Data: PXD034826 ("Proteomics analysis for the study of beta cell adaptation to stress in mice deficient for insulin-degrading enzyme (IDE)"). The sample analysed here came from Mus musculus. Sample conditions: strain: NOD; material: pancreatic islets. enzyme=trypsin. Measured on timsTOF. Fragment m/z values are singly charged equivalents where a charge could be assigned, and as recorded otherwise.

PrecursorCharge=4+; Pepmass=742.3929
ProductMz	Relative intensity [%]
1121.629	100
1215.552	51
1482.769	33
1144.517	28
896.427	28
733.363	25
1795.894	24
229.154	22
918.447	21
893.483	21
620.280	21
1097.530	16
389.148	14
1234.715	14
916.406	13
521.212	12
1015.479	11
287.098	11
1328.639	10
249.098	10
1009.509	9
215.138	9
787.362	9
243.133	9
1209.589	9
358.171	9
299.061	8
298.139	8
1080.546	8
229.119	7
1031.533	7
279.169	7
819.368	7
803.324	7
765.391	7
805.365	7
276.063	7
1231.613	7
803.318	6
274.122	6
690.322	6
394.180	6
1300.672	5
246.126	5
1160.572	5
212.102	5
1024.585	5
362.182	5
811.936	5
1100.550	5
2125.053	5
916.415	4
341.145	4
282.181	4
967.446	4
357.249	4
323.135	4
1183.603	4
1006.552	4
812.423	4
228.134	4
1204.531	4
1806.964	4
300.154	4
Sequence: KDGSASGTTLLEALDC[+57.0215]ILPPTRPTDKPL
Probability: 90%
Lower-ranked matches: n/a
PTMs: carbamidomethylation on C16; Formula: C128H216N34O44S; Calculated mass: 2965.5430 Da; Share of listed intensity explained: 31%; Cleavages seen: 11 of 27; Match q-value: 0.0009; Source protein: Elongation factor 1-alpha 1 (Eef1a1, P10126); Protein positions: 219-246; Taxon: Mus musculus; Neutral mass: 2965.542 Da
Annotated peaks: 1121.629 -> y10, 229.154 -> y2, 918.447 -> b10, 389.148 -> int(LDC[+57.0215]), 1234.715 -> y11, 787.362 -> b9-H2O, 1031.533 -> b11, 805.365 -> b9, 1231.613 -> b13, 394.180 -> b9-H2O++, 1160.572 -> b12, 1024.585 -> y9, 811.936 -> y14++, 357.249 -> y3, 1806.964 -> y16, 300.154 -> int(ALD)